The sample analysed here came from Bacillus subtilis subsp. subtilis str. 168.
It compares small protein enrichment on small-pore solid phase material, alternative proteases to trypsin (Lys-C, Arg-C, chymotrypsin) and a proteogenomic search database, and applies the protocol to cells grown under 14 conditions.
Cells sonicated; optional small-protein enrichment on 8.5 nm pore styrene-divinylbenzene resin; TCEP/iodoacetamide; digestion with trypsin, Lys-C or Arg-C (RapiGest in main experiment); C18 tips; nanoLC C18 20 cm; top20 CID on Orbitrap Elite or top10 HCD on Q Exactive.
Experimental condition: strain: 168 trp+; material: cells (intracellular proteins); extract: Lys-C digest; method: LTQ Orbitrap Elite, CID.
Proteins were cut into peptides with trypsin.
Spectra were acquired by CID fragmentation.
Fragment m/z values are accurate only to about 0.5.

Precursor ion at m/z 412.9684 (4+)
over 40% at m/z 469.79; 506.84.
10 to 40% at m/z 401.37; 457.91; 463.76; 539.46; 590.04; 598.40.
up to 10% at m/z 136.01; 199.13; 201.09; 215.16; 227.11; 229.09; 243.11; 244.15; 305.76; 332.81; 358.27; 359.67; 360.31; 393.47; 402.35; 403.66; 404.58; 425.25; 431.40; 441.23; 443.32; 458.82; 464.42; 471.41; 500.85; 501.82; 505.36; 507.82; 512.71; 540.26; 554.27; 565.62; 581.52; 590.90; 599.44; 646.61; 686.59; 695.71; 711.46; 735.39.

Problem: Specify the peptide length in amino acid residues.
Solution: The peptide is 13 residues long.

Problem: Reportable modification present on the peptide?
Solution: No modifications to list.

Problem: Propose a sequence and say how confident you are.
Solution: IEDLTYLHRMVMK
Estimated probability: 0.99

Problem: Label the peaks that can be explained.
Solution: 215.16 -> a2+, 243.11 -> b2+, 332.81 -> y5++, 358.27 -> b3+, 401.37 -> y6++, 457.91 -> y7++, 463.76 -> y11-H2O+++, 469.79 -> y11+++, 471.41 -> b4+, 506.84 -> y12-H2O+++, 512.71 -> y12+++, 539.46 -> y8++, 554.27 -> b5-H2O+, 590.04 -> y9++, 646.61 -> y10++, 686.59 -> b11++

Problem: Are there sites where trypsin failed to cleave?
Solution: The chain stayed uncut after R9, which makes 1.

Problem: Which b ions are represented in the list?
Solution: b2, b3, b4 and b11.